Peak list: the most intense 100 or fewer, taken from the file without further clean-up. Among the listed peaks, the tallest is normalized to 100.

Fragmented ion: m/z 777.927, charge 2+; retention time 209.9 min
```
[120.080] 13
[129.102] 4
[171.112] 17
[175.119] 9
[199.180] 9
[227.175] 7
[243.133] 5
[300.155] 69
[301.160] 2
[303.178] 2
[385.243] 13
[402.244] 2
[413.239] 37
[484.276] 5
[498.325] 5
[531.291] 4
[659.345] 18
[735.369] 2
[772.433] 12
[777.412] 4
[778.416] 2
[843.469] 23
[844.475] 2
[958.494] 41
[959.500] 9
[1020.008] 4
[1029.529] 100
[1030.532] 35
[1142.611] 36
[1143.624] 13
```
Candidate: LGELIADAIQEVQR
Reliability: secure
Modifications: none; Calculated mass: 1553.8413 Da; Matched intensity: 92%; Bond coverage: 12 of 13; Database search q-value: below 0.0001; Protein's organism: Pseudomonas putida; Residues the ladder does not order: L1-G2
Ion assignments: 175.119 (y1) | 303.178 (y2) | 402.244 (y3) | 531.291 (y4) | 659.345 (y5) | 772.433 (y6) | 843.469 (y7) | 958.494 (y8) | 1029.529 (y9) | 1142.611 (y10) | 171.112 (b2) | 300.155 (b3) | 413.239 (b4) | 385.243 (a4) | 199.180 (internal LI-CO) | 227.175 (internal LI) | 243.133 (internal EL) | 301.160 (b3 isotope) | 844.475 (y7 isotope) | 959.500 (y8 isotope) | 1030.532 (y9 isotope) | 1143.624 (y10 isotope)

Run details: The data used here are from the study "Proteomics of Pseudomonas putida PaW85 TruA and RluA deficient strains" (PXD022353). This sample is of Pseudomonas putida KT2440 origin. The sample: strain: PaW85 (KT2440 isogenic); material: whole cells; genotype: rluA deletion; medium: M9 glucose + casamino acids; time: mid-log phase. Proteins were digested with trypsin. Tandem mass spectra were obtained on LTQ Orbitrap XL.